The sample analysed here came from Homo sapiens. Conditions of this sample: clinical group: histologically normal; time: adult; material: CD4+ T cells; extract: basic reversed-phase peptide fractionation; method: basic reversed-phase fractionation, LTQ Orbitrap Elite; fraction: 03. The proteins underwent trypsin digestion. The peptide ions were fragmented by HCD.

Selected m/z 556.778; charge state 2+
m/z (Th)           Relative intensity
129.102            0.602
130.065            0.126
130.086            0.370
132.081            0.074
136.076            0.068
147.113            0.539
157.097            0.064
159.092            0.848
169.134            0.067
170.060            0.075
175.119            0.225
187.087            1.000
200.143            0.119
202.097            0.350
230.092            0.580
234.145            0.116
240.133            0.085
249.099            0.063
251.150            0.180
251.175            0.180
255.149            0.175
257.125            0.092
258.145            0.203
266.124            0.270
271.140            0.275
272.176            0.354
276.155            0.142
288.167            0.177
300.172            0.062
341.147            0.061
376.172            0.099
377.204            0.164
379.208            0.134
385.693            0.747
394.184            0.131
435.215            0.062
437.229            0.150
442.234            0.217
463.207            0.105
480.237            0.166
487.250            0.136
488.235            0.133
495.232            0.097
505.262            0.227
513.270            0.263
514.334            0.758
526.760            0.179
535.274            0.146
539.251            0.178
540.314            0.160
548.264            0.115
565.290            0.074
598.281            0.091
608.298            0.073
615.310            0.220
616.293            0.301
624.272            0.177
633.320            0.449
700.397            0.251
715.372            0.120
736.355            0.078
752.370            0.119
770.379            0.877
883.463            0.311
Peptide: [Carbamyl]-WLHQQTEK - near certain, 99%
Formula: C49H73N15O15; Theoretical neutral mass: 1111.5411 Da; Matched intensity: 59%; From protein: UDP-glucose:glycoprotein glucosyltransferase 1 (UGGT1, Q9NYU2); Protein's organism: Homo sapiens; Stretches of unproven order: none
Explained peaks: y1 at 147.113, y2 at 276.155, y3 at 377.204, y4 at 505.262, y5 at 633.320, y6 at 770.379, y6²⁺ at 385.693, y7 at 883.463, y7²⁺ at 442.234, b1 at 230.092, b3 at 480.237, b4 at 608.298, b5 at 736.355, y1-H2O at 129.102, y1-NH3 at 130.086, y2-H2O at 258.145, y4-H2O at 487.250, y4-NH3 at 488.235, y5-H2O at 615.310, y5-NH3 at 616.293, y6-H2O at 752.370, a1 at 202.097, precursor-NH3²⁺ at 548.264, internal LH at 251.150, internal QQ at 257.125, internal HQ at 266.124, internal LHQ at 379.208, internal HQQ at 394.184, internal HQQT at 495.232, Imm-W at 159.092